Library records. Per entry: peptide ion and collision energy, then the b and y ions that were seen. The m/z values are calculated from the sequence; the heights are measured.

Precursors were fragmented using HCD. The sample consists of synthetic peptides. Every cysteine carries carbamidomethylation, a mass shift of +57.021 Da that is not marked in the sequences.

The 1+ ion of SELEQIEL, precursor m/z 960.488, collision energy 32
BEGIN PEAKS
  217.082|96 "b2"
  261.145|10 "y2"
  330.166|100 "b3"
  459.209|92 "b4"
  587.267|59 "b5"
  700.351|23 "b6"
  829.394|9 "b7"
END PEAKS

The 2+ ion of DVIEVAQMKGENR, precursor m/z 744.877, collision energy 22
BEGIN PEAKS
  215.103|12 "b2"
  289.162|70 "y2"
  328.187|14 "b3"
  457.229|44 "b4"
  475.226|61 "y4"
  516.766|20 "y9++"
  556.298|20 "b5"
  581.288|41 "y10++"
  603.321|37 "y5"
  627.335|18 "b6"
  637.830|43 "y11++"
  687.364|38 "y12++"
  734.361|39 "y6"
  862.420|46 "y7"
  886.434|19 "b8"
  933.457|100 "y8"
  1032.526|19 "y9"
  1161.568|35 "y10"
  1200.593|38 "b11"
END PEAKS

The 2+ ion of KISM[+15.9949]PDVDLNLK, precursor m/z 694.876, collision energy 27
BEGIN PEAKS
  147.113|23 "y1"
  242.186|23 "b2"
  260.197|23 "y2"
  374.240|15 "y3"
  476.254|23 "b4"
  487.324|46 "y4"
  565.282|8 "b10++"
  688.333|15 "b6"
  701.419|15 "y6"
  787.402|8 "b7"
  902.429|46 "b8"
  913.499|100 "y8"
  1015.513|23 "b9"
  1060.534|8 "y9"
  1129.556|38 "b10"
  1147.566|69 "y10"
  1242.640|23 "b11"
  1260.650|23 "y11"
END PEAKS

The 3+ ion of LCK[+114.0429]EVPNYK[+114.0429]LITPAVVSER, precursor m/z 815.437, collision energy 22
BEGIN PEAKS
  175.119|4 "y1"
  274.122|11 "b2"
  379.214|11 "y7++"
  391.194|5 "y3"
  429.738|5 "y8++"
  490.262|5 "y4"
  516.260|10 "b3"
  589.330|4 "y5"
  645.302|9 "b4"
  660.367|4 "y6"
  663.891|10 "y11++"
  680.838|28 "b9++"
  737.380|41 "b10++"
  744.371|70 "b5"
  757.420|100 "y7"
  793.922|46 "b11++"
  844.445|45 "b12++"
  850.970|70 "y14++"
  858.468|85 "y8"
  900.504|15 "y15++"
  955.467|5 "b7"
  965.026|7 "y16++"
  971.552|58 "y9"
  1027.559|3 "b16++"
  1084.636|36 "y10"
  1086.095|19 "y17++"
  1118.530|13 "b8"
  1135.596|4 "b18++"
  1360.668|3 "b9"
END PEAKS

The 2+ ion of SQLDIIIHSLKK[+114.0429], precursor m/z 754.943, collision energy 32
BEGIN PEAKS
  216.098|100 "b2"
  261.156|32 "y1"
  329.182|15 "b3"
  389.251|26 "y2"
  444.209|46 "b4"
  502.335|14 "y3"
  557.293|22 "b5"
  589.367|35 "y4"
  590.856|8 "y9++"
  647.398|22 "y10++"
  670.377|18 "b6"
  726.426|71 "y5"
  839.510|55 "y6"
  920.520|8 "b8"
  952.594|54 "y7"
  1065.678|20 "y8"
  1180.705|41 "y9"
  1248.731|6 "b11"
  1293.789|32 "y10"
END PEAKS

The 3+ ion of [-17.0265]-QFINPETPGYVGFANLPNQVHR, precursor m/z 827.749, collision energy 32
BEGIN PEAKS
  175.119|17 "y1"
  259.108|3 "b2"
  312.178|15 "y2"
  372.192|20 "b3"
  375.704|20 "y6++"
  411.246|5 "y3"
  432.246|3 "y7++"
  486.235|12 "b4"
  489.267|2 "y8++"
  524.786|2 "y9++"
  539.305|5 "y4"
  583.287|3 "b5"
  626.831|5 "y11++"
  653.348|5 "y5"
  676.365|3 "y12++"
  750.401|100 "y6"
  786.408|4 "y14++"
  834.934|63 "y15++"
  863.485|13 "y7"
  885.458|19 "y16++"
  977.528|22 "y8"
  998.505|24 "y18++"
  1048.565|19 "y9"
  1195.633|9 "y10"
  1252.655|42 "y11"
  1351.723|15 "y12"
  1668.860|9 "y15"
END PEAKS

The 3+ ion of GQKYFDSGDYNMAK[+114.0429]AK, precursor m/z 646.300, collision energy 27
BEGIN PEAKS
  147.113|22 "y1"
  186.087|13 "b2"
  218.150|20 "y2"
  314.182|15 "b3"
  331.686|5 "y5++"
  388.708|3 "y6++"
  460.288|42 "y3"
  470.239|10 "y7++"
  477.246|14 "b4"
  499.714|9 "b9++"
  531.325|100 "y4"
  624.314|20 "b5"
  638.267|9 "b11++"
  662.365|76 "y5"
  703.788|5 "b12++"
  730.827|7 "y12++"
  739.341|19 "b6"
  776.408|68 "y6"
  812.359|8 "y13++"
  826.373|9 "b7"
  876.406|21 "y14++"
  883.394|5 "b8"
  939.472|18 "y7"
  998.421|57 "b9"
  1054.499|7 "y8"
  1111.520|4 "y9"
  1161.485|12 "b10"
  1275.528|8 "b11"
END PEAKS

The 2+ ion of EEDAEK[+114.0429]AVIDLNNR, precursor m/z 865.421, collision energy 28
BEGIN PEAKS
  175.119|7 "y1"
  259.092|4 "b2"
  289.162|4 "y2"
  374.119|8 "b3"
  403.205|15 "y3"
  445.157|8 "b4"
  516.289|34 "y4"
  578.825|13 "y9++"
  631.316|69 "y5"
  643.347|5 "y10++"
  678.865|10 "y11++"
  736.379|9 "y12++"
  744.400|82 "y6"
  800.900|2 "y13++"
  816.337|14 "b6"
  843.468|66 "y7"
  887.374|12 "b7"
  914.505|100 "y8"
  986.443|19 "b8"
  1099.527|13 "b9"
  1156.643|35 "y9"
  1214.554|3 "b10"
  1285.686|14 "y10"
  1327.638|4 "b11"
  1356.723|4 "y11"
  1471.750|3 "y12"
END PEAKS

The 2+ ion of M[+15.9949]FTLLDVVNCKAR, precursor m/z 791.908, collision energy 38
BEGIN PEAKS
  175.119|24 "y1"
  246.156|7 "y2"
  295.111|100 "b2"
  374.200|2 "y6++"
  374.251|7 "y3"
  396.159|44 "b3"
  423.734|2 "y7++"
  481.248|5 "y8++"
  509.243|4 "b4"
  534.282|10 "y4"
  537.790|4 "y9++"
  594.332|2 "y10++"
  648.325|29 "y5"
  747.393|40 "y6"
  846.461|64 "y7"
  961.488|88 "y8"
  1074.572|66 "y9"
  1187.656|38 "y10"
  1288.704|34 "y11"
  1435.773|4 "y12"
END PEAKS

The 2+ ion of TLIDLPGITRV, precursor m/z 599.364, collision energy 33
BEGIN PEAKS
  215.139|42 "b2"
  321.700|8 "y6++"
  328.223|3 "b3"
  375.235|3 "y3"
  378.242|2 "y7++"
  443.250|15 "b4"
  488.319|1 "y4"
  545.341|6 "y5"
  556.334|1 "b5"
  642.393|100 "y6"
  755.477|29 "y7"
  870.504|37 "y8"
  983.588|29 "y9"
END PEAKS

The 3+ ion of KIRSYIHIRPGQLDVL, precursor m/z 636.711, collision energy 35
BEGIN PEAKS
  132.102|11 "y1"
  231.170|5 "y2"
  381.237|1 "b6++"
  398.287|1 "b3"
  449.767|7 "b7++"
  506.309|2 "b8++"
  584.359|5 "b9++"
  648.383|1 "b5"
  661.396|2 "b11++"
  725.425|14 "b12++"
  761.467|4 "b6"
  781.968|4 "b13++"
  839.481|100 "b14++"
  889.015|4 "b15++"
  898.526|2 "b7"
END PEAKS